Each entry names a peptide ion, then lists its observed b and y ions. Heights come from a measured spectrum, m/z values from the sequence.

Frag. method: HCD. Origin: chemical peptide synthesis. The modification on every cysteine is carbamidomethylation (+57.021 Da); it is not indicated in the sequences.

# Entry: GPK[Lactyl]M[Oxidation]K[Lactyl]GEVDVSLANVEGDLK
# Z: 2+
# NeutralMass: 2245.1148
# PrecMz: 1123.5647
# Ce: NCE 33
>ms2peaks
147.113,384 (y1)
155.081,230 (b2)
260.197,470 (y2)
355.198,999 (b3)
432.245,435 (y4)
502.233,245 (b4)
561.288,460 (y5)
774.399,263 (y7)
845.436,568 (y8)
888.413,186 (b7)
958.520,222 (y9)
987.482,245 (b8)
1045.552,496 (y10)
1259.648,646 (y12)
1358.716,271 (y13)
1544.780,596 (y15)
1744.896,196 (y16)

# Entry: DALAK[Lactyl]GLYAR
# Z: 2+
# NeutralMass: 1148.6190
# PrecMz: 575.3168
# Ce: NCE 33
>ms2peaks
175.119,740 (y1)
187.071,327 (b2)
300.155,352 (b3)
371.193,111 (b4)
390.224,200 (y6²⁺)
409.219,111 (y3)
522.303,109 (y4)
579.325,999 (y5)
779.441,644 (y6)
850.478,895 (y7)
963.562,194 (y8)
975.515,198 (b9)

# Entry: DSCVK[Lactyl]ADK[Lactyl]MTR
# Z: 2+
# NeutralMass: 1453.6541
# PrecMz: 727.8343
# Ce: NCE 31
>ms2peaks
175.119,561 (y1)
203.066,44 (b2)
276.167,184 (y2)
407.207,119 (y3)
462.165,17 (b4)
497.255,50 (y7²⁺)
524.734,475 (b8²⁺)
546.790,37 (y8²⁺)
607.323,202 (y4)
640.779,39 (b10²⁺)
722.350,203 (y5)
793.387,938 (y6)
993.503,999 (y7)
1092.572,341 (y8)